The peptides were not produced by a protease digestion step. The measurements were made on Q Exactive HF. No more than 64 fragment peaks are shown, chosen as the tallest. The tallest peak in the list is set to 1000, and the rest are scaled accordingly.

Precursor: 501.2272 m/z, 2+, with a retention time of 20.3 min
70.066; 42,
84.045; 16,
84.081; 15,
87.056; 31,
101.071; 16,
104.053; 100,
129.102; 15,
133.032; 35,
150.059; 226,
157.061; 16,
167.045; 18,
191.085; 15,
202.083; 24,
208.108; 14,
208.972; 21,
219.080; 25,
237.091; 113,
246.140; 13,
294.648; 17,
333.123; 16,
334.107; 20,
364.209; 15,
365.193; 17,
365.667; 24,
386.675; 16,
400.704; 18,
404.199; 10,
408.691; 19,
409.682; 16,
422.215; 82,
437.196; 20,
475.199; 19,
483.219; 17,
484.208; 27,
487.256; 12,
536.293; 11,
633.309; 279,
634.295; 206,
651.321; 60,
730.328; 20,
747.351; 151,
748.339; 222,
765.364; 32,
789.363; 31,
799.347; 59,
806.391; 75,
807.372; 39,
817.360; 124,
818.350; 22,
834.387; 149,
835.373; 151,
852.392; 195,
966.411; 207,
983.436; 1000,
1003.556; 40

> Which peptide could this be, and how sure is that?
QPRGPDNSM
Posterior probability: 0.99
Alternative assignments: none found

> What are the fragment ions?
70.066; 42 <P immonium>,
84.045; 16 <Q-NH3 immonium>,
84.081; 15 <unknown>,
87.056; 31 <N immonium>,
101.071; 16 <a1>,
104.053; 100 <M immonium>,
129.102; 15 <unknown>,
133.032; 35 <unknown>,
150.059; 226 <y1>,
157.061; 16 <unknown>,
167.045; 18 <unknown>,
191.085; 15 <unknown>,
202.083; 24 <internal NS>,
208.108; 14 <b2-H2O>,
208.972; 21 <unknown>,
219.080; 25 <y2-H2O>,
237.091; 113 <y2>,
246.140; 13 <unknown>,
294.648; 17 <unknown>,
333.123; 16 <y3-H2O>,
334.107; 20 <y3-NH3>,
364.209; 15 <b3-H2O>,
365.193; 17 <b3-NH3>,
365.667; 24 <unknown>,
386.675; 16 <unknown>,
400.704; 18 <unknown>,
404.199; 10 <unknown>,
408.691; 19 <unknown>,
409.682; 16 <unknown>,
422.215; 82 <b4-NH3>,
437.196; 20 <y8²⁺>,
475.199; 19 <unknown>,
483.219; 17 <unknown>,
484.208; 27 <unknown>,
487.256; 12 <unknown>,
536.293; 11 <b5>,
633.309; 279 <b6-H2O>,
634.295; 206 <b6-NH3>,
651.321; 60 <b6>,
730.328; 20 <unknown>,
747.351; 151 <b7-H2O>,
748.339; 222 <b7-NH3>,
765.364; 32 <b7>,
789.363; 31 <unknown>,
799.347; 59 <unknown>,
806.391; 75 <unknown>,
807.372; 39 <unknown>,
817.360; 124 <unknown>,
818.350; 22 <unknown>,
834.387; 149 <b8-H2O>,
835.373; 151 <b8-NH3>,
852.392; 195 <b8>,
966.411; 207 <unknown>,
983.436; 1000 <unknown>,
1003.556; 40 <unknown>

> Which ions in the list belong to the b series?
b5, b6, b7 and b8.

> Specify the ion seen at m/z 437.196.
At m/z 437.196: y8²⁺, corresponding to the last 8 residues (PRGPDNSM), charge 2+.

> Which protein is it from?
Cold shock domain-containing protein E1 (CSDE1, O75534), residues 775 to 783.